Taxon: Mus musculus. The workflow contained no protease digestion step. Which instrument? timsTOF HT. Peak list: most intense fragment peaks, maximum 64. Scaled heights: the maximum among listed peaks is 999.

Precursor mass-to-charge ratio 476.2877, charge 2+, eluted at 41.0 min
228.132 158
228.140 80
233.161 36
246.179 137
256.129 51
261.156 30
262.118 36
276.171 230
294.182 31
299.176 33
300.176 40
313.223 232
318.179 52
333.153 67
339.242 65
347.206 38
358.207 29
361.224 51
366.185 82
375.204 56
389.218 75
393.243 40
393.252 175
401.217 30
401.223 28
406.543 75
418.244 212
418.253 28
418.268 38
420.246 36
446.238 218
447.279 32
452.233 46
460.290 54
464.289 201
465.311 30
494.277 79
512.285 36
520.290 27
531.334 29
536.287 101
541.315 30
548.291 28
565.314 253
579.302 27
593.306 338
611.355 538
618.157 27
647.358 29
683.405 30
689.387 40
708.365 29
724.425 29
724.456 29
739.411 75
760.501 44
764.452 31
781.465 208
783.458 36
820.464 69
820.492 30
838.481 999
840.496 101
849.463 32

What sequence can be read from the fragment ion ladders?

Precursor at m/z 476.2877 and 2+, hence neutral mass 950.561 Da.

y series, C-terminal end first, starting from the mass of water plus a proton (19.018):
y2 246.179: +227.161 = perhaps K + V (order unknown)
y3 393.252: +147.073 = F
y4 464.289: +71.037 = A
y5 611.355: +147.066 = F
y6 724.425: +113.070 = L/I
y7 781.465: +57.040 = G
y8 838.481: +57.016 = G
Subtracting the last y ion from MH+: 113.09 = L/I

So far the sequence reads LGGLFAF(227.161 Da), with masses in place of the unread parts. Each L may be isoleucine.

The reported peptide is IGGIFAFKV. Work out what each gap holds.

Gap 227.161 -> KV (227.163)
Peptide mass: 950.559 Da (calculated).

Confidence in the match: almost certain, 99%
Ion assignments: 228.132 [b_3], 246.179 [y_2], 276.171 [int. FK], 318.179 [int. GIF], 347.206 [int. AFK], 375.204 [int. GGIF], 389.218 [int. GIFA], 393.252 [y_3], 464.289 [y_4], 494.277 [int. FAFK], 541.315 [b_6-H2O], 611.355 [y_5], 724.425 [y_6], 781.465 [y_7], 838.481 [y_8]